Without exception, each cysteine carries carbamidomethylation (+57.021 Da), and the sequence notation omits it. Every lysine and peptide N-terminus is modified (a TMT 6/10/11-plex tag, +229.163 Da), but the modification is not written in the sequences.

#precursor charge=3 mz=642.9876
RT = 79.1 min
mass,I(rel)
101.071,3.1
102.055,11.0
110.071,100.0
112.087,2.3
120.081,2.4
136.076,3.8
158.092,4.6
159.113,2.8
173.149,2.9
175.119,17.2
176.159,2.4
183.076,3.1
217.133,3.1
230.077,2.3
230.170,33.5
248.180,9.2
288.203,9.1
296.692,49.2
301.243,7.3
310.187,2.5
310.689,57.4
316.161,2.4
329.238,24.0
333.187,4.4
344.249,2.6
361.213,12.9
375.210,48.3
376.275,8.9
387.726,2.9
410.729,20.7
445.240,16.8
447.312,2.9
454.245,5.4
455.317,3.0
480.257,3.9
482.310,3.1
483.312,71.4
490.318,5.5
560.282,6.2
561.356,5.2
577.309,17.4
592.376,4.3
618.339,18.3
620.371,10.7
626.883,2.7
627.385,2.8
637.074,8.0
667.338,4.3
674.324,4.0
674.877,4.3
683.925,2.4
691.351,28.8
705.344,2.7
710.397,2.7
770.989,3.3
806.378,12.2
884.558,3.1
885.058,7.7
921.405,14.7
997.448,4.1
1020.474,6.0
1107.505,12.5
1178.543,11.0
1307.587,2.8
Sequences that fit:
- VPGHEASVDDNPFGTR - 0.99
Modifications: only the fixed ones; Formula: C80[13C]4H128N23[15N]O28; Theoretical neutral mass: 1925.9434 Da; Mass error: -1.3 ppm; Intensity explained: 74%; From protein: Liprin-beta-1 (Ppfibp1, Q8C8U0); Protein positions: 464-479; Protein's organism: Mus musculus; Residues whose order the peaks leave open: P2-G3, G14-T15
Peak labels: 175.119 -> y(1); 333.187 -> y(3); 480.257 -> y(4); 577.309 -> y(5); 691.351 -> y(6); 806.378 -> y(7); 921.405 -> y(8); 1020.474 -> y(9); 1107.505 -> y(10); 1178.543 -> y(11); 1307.587 -> y(12); 329.238 -> b(1); 483.312 -> b(3); 620.371 -> b(4); 310.689 -> b(4)^2; 375.210 -> b(5)^2; 410.729 -> b(6)^2; 454.245 -> b(7)^2; 158.092 -> y(1)-17; 316.161 -> y(3)-17; 560.282 -> y(5)-17; 674.324 -> y(6)-17; 445.240 -> b(7)-18^2; 301.243 -> a(1); 455.317 -> a(3); 592.376 -> a(4); 230.077 -> DN internal; 102.055 -> imm. E; 110.071 -> imm. H; 112.087 -> imm. R-17; 120.081 -> imm. F; 230.170 -> intact tag

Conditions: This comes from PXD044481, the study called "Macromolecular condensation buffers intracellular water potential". The sample was taken from Mus musculus. Recorded for this sample: material: primary lung fibroblasts; tmt channels: control, hypoosmotic, hyperosmotic, low temperature, high temperature (duplicates) mixed in one run. Peptides were generated by digestion with trypsin. Fragmentation: HCD; instrument: Q Exactive.